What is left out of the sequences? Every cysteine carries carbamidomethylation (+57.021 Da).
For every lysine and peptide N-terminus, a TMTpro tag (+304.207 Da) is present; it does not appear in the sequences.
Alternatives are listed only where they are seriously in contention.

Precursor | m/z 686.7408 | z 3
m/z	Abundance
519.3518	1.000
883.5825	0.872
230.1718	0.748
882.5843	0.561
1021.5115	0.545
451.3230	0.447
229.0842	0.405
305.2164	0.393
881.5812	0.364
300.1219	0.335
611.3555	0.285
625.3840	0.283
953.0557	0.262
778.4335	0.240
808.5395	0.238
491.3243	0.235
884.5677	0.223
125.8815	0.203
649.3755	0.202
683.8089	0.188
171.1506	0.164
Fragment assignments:
y1 +K	451.3230
y4++ +PGK	519.3518
b2 +SV	491.3243
b4 +SA	649.3755
b5 +E	778.4335
b7 +QD	1021.5115
tag ion	305.2164
Peptide: SVSAEQDPGKK
Estimated confidence: near certain
Elemental formula: C71[13C]21H155N17[15N]6O28
Calculated monoisotopic mass: 2057.1939 Da
Backbone bonds with an ion: 5 of 10
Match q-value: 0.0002
Protein's organism: Mus musculus
Residues whose order the peaks leave open: S1-V2, S3-A4, Q6-D7, P8-K10

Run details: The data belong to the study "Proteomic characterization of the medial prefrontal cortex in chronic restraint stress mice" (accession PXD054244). Sample: Mus musculus. Conditions of this sample: material: medial prefrontal cortex. The proteins had been digested by trypsin. MS instrument: Orbitrap Fusion Lumos.